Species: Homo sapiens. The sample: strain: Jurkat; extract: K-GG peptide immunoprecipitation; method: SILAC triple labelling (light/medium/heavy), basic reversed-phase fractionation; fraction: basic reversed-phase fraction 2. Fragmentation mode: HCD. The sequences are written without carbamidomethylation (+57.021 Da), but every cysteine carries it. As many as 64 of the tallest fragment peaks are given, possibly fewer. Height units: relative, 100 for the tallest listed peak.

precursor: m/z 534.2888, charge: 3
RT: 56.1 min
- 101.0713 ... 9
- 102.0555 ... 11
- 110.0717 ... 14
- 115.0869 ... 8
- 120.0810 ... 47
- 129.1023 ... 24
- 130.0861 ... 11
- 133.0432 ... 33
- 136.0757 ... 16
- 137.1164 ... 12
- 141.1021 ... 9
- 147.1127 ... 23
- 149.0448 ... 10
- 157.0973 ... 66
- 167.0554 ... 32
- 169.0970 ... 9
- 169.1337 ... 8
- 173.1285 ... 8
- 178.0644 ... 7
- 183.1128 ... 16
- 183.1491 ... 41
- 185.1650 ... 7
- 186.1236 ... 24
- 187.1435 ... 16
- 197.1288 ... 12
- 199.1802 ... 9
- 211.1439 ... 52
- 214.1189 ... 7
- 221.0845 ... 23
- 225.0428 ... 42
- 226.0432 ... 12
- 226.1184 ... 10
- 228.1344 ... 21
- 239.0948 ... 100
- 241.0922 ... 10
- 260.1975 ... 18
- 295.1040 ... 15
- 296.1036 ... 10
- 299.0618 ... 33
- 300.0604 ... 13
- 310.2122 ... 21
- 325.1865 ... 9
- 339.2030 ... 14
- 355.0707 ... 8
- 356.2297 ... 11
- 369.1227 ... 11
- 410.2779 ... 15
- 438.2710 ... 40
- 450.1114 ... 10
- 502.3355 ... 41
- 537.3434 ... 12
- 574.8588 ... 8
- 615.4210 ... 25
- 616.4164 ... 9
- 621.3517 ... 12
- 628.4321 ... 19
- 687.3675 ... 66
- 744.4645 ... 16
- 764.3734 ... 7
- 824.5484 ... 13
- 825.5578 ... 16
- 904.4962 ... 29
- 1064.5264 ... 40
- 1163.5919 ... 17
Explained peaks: 502.3355: y4 | 615.4210: y5 +I | 744.4645: y6 +E | 904.4962: y7 +C | 1064.5264: y8 +C | 1163.5919: y9 +V | 687.3675: y11++ +PL | 157.0973: b2 +VG | 228.1344: b3 +A | 325.1865: b4 +P | 438.2710: b5 +L | 537.3434: b6 +V | 356.2297: y3-H2O | 129.1023: a2 | 410.2779: a5 | 226.1184: internal-GAP | 310.2122: internal-PLV | 339.2030: internal-GAPL | 450.1114: internal-CCE | 102.0555: imm. E | 133.0432: imm. C(cam)
Candidate peptides:
- VGAPLVCCEIKLKN: 99%
Chemical formula: C69H121N19O20S2
Calculated monoisotopic mass: 1599.8477 Da
Intensity explained: 40%
Cleavages seen: 9 of 13
Protein match: Fatty acid CoA ligase Acsl3 (ACSL3, O95573)
Protein positions: 497-510
Protein's organism: Homo sapiens
Residues the ladder does not order: V1-G2, K11-N14